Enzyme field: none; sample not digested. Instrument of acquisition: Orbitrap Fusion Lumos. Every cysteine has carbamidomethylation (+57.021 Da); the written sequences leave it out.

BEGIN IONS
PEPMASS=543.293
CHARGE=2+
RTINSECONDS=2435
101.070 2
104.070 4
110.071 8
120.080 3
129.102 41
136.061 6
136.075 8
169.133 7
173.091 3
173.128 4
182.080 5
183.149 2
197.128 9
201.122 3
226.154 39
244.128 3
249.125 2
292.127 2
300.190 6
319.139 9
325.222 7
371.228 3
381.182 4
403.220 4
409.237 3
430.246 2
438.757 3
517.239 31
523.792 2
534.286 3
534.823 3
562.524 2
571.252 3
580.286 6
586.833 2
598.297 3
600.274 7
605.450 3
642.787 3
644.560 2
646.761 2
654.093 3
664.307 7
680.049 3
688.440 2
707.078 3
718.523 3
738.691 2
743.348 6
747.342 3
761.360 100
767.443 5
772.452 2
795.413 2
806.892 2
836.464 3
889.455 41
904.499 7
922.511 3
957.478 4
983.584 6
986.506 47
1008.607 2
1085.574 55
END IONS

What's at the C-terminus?
That is tyrosine (Y).

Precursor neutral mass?
(m/z − 1.00728) × 2 = 1084.571 Da.

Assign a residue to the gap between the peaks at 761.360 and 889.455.
The interval measures 128.095 and matches lysine (K), residue mass 128.095.

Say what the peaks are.
182.080: y1
319.139: y2
517.239: y4
664.307: y5
761.360: y6
381.182: y6^2
889.455: y7
986.506: y8
197.128: b2
325.222: b3
767.443: b7
904.499: b8
743.348: y6-18
169.133: a2
534.286: precursor-18^2
1085.574: precursor
226.154: int(PK)
580.286: int(PFPTH)
110.071: imm(H)
120.080: imm(F)
136.075: imm(Y)

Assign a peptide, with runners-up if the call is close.
VPKPFPTHY (very strong, 99%)